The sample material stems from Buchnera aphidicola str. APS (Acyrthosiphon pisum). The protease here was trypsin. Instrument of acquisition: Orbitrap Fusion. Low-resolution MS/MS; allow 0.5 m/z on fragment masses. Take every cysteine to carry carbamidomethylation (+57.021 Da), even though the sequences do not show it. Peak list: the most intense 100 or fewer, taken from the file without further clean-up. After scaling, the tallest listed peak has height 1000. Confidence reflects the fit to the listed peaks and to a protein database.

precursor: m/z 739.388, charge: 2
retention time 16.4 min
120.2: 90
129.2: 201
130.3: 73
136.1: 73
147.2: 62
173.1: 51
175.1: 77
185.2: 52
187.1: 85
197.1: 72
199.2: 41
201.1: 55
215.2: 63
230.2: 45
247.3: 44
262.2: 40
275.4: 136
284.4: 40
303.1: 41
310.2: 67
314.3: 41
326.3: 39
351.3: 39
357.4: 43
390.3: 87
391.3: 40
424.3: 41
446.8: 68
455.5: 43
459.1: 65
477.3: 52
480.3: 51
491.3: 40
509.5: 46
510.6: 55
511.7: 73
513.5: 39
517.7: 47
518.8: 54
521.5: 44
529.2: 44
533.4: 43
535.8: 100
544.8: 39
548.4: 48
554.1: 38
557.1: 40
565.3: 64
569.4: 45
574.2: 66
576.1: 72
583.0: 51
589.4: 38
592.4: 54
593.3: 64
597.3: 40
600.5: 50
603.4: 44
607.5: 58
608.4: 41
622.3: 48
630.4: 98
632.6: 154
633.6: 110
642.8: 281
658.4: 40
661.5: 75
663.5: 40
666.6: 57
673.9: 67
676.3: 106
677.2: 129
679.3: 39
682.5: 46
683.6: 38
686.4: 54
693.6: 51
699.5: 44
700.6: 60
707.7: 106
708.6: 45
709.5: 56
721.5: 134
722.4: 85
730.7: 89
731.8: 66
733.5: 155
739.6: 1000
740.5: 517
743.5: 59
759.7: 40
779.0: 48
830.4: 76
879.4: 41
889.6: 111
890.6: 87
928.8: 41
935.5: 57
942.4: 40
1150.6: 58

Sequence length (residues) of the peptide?
It contains 15 residues.

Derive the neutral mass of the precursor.
1476.761 Da, which is the difference m/z − 1.00728 multiplied by 2.

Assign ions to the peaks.
- y1-H2O, 129.2
- y1, 147.2
- a2, 187.1
- b2-H2O, 197.1
- b2, 215.2
- y2, 275.4
- b3-H2O, 310.2
- y3, 390.3
- b4-H2O, 424.3
- y4, 477.3
- y11++, 518.8
- y5, 548.4
- b5, 589.4
- y13++, 632.6
- y7, 676.3
- parent-H2O++, 730.7
- y8, 733.5
- y10, 889.6
- y12, 1150.6

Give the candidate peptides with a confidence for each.
ITLNM(ox)GVGGAASDKK
Posterior probability: 99%
Could also be: none